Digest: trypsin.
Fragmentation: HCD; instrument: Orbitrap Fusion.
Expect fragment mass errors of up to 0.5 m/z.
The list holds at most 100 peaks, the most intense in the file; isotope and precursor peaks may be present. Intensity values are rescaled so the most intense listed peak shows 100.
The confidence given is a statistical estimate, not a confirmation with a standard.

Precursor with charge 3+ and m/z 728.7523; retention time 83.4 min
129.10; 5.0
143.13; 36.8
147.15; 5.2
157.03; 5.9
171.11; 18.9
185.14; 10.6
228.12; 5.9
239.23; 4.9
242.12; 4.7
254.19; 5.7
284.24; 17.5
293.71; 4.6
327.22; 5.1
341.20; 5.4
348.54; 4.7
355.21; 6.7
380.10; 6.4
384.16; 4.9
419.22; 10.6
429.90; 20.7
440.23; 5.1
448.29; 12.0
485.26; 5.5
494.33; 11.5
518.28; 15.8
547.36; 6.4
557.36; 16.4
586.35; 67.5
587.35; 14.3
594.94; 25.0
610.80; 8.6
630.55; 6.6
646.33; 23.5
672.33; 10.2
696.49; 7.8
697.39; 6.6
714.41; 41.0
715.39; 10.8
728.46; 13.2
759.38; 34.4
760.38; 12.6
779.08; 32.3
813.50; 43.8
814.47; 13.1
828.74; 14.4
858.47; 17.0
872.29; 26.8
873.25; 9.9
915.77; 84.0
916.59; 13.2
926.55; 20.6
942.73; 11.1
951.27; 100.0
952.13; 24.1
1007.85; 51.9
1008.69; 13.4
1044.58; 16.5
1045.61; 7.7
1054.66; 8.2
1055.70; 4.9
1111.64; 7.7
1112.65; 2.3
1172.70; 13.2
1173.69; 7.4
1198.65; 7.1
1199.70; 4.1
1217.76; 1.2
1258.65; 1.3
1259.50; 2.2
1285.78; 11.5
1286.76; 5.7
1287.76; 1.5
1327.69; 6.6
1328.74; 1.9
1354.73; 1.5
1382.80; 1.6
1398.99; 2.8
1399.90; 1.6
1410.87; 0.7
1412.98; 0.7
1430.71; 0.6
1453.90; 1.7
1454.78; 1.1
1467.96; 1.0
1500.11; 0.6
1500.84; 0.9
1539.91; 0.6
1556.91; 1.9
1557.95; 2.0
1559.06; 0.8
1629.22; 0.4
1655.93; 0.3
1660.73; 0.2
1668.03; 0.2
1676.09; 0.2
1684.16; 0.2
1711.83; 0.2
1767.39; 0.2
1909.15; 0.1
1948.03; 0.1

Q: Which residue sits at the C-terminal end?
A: The residue is lysine (K).

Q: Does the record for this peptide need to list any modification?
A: No, there is none to report.

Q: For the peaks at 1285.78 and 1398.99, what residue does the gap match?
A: The difference is 113.21, which corresponds to leucine or isoleucine (L/I), residue mass 113.08.

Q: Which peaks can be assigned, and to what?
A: [(147.15, "y1 +K"), (448.29, "y4 +TSI"), (547.36, "y5 +V"), (1044.58, "y10"), (1172.70, "y11 +K"), (586.35, "y11^2"), (1285.78, "y12 +L"), (1398.99, "y13 +I"), (1556.91, "y15 +GT"), (779.08, "y15^2"), (1655.93, "y16 +V"), (828.74, "y16^2"), (872.29, "y17^2 +S"), (915.77, "y18^2 +S"), (610.80, "y18^3"), (951.27, "y19^2 +A"), (1007.85, "y20^2 +I"), (672.33, "y20^3"), (171.11, "b2 +GI"), (284.24, "b3 +I"), (355.21, "b4 +A"), (1500.84, "b16"), (129.10, "y1-H2O"), (242.12, "y2-H2O"), (143.13, "a2"), (327.22, "a4"), (1045.61, "y10 13C"), (1173.69, "y11 13C"), (1286.76, "y12 13C"), (1399.90, "y13 13C"), (1557.95, "y15 13C")]

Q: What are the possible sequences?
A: GIIASSVGTILKSCGLHVTSIK
Posterior probability: 0.99

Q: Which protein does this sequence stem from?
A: CTP synthase 1 (CTPS1, P17812), residues 17 to 38.

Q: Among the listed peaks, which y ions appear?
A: y1, y4, y5, y10, y11, y12, y13, y15, y16, y17, y18, y19 and y20.